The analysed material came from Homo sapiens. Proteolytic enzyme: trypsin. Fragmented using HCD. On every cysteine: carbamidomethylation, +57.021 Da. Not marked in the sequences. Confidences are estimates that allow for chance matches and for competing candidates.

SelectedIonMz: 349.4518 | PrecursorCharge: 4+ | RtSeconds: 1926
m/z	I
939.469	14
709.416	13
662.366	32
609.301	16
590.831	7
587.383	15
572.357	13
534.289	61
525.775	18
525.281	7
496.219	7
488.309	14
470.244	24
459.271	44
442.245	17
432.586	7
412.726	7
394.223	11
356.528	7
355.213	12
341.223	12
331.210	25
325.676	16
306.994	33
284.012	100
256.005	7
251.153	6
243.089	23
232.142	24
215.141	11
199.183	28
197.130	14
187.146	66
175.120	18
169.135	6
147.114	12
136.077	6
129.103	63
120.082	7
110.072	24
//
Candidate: TLLKN[Deamidated]DHIQVGR (confidence 0.99)
Chemical formula: C60H103N19O19; Theoretical neutral mass: 1393.7678 Da; Precursor error: +7.4 ppm; Explained intensity: 55%; Bonds covered: 10 of 11; Protein: DnaJ homolog subfamily C member 10 (DNAJC10, Q8IXB1); Organism: Homo sapiens; Measured neutral mass: 1393.778 Da; Order not shown by the fragments: T1-L2
What each peak is: imm(H) at 110.072, y(1) at 175.120, a(2) at 187.146, b(2)-H2O at 197.130, b(2) at 215.141, y(2) at 232.142, int HI at 251.153, y(3) at 331.210, int IQV at 341.223, y(6)++ at 355.213, y(9)+++ at 356.528, y(10)+++ at 394.223, y(7)++ at 412.726, y(4)-NH3 at 442.245, y(4) at 459.271, y(8)++ at 470.244, int KN[Deamidated]DH at 496.219, y(9)-H2O++ at 525.281, y(9)-NH3++ at 525.775, y(9)++ at 534.289, y(5) at 572.357, y(10)++ at 590.831, y(6) at 709.416, y(8) at 939.469